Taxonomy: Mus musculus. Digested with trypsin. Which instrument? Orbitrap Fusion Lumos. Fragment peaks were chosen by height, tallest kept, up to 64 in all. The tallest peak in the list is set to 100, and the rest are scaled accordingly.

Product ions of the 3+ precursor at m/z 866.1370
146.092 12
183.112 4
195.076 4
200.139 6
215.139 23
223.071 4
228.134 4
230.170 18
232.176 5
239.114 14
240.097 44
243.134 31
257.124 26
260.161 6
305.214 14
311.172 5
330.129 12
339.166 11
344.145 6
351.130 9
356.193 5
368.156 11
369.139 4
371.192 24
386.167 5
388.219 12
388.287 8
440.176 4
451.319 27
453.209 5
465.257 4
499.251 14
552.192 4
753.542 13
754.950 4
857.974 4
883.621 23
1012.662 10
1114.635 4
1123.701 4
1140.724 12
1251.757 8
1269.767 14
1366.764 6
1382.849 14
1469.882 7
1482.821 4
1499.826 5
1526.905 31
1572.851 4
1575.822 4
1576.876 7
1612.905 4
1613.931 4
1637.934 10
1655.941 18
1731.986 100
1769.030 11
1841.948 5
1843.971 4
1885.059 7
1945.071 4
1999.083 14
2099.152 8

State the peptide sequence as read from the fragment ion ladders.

The precursor ion at m/z 866.1370 carries charge 3+, so its neutral mass is 2595.389 Da.

Here is the y series, read from the C-terminus and starting from water plus a proton (19.018):
y1 451.319: +432.301 = K(+304.21)
y2 883.621: +432.302 = K(+304.21)
y3 1012.662: +129.041 = E
y4 1140.724: +128.062 = Q
y5 1269.767: +129.043 = E
y6 1382.849: +113.082 = L/I
y7 1469.882: +87.033 = S
y8 1526.905: +57.023 = G
y9 1655.941: +129.036 = E
y10 1769.030: +113.089 = L/I
y12 1999.083: +230.053 = maybe D + D
Between the last y ion and the whole peptide (MH+): 597.31 = an open gap

Reading from the N-terminal end, the b series starts at a proton (1.007):
b2 243.134: +242.127 = a gap consistent with E + L/I
b3 371.192: +128.058 = Q
b4 499.251: +128.059 = Q

Between the cleavages of b 499.251 and y 1999.083, by the precursor mass: 99.07 = V

Combined: [gap 242.127]QQV[gap 230.053]LEGSLEQEK[TMTpro]K[TMTpro]. These steps give only the mass of each gap. Leu and Ile weigh the same, so both are written L.

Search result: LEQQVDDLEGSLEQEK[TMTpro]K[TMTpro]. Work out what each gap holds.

Gap 242.127 -> LE (242.127)
Gap 230.053 -> DD (230.054)
Total: 2595.389 Da calculated, 2595.389 Da from the precursor.

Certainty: 0.99
Annotated peaks:
a2 215.14
b2 243.13
whole tag 305.21
VDD internal 330.13
DDL internal 344.15
QQV internal 356.19
EQQ-H2O internal 368.16
b3 371.19
EQQ internal 386.17
y1 451.32
b4 499.25
y8-H2O++ 754.95
y2 883.62
y3 1012.66
y4-NH3 1123.70
y4 1140.72
y5-H2O 1251.76
y5 1269.77
y6 1382.85
y7 1469.88
y8 1526.91
y9-H2O 1637.93
y9 1655.94
y10 1769.03
y12 1999.08